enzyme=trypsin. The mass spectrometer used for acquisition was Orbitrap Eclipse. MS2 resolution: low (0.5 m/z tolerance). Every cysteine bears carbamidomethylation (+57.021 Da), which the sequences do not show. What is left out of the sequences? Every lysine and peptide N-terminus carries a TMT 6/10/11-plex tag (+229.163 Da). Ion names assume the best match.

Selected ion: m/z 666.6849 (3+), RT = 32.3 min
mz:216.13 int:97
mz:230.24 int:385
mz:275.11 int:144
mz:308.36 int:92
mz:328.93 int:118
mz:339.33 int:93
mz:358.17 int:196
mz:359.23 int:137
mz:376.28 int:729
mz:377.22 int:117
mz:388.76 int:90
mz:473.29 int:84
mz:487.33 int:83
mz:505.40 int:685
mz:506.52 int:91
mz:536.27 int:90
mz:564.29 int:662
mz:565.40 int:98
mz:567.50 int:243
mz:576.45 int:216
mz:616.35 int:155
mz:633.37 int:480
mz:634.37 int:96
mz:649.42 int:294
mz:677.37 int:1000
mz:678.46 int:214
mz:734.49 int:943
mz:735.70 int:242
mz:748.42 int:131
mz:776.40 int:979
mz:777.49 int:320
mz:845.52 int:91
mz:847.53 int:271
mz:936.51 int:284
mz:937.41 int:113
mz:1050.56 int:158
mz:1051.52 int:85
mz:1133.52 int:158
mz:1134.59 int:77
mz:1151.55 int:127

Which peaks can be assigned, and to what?
- y1, 376.28
- y2, 505.40
- y3, 633.37
- y4, 734.49
- y5, 847.53
- b3, 564.29
- b4, 677.37
- b4(2+), 339.33
- b5, 776.40
- b5(2+), 388.76
- b6, 936.51
- b7, 1050.56
- b8, 1151.55
- b8(2+), 576.45
- y2-18, 487.33
- y3-17, 616.35
- b8-18, 1133.52
- b8-18(2+), 567.50
- a3, 536.27
- a4, 649.42
- a5, 748.42
- y1+i, 377.22
- y2+i, 506.52
- b3+i, 565.40
- y3+i, 634.37
- b4+i, 678.46
- b5+i, 777.49
- b6+i, 937.41
- b7+i, 1051.52
- b8-18+i, 1134.59

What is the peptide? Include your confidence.
SSCIVCNTLTQEK (99%)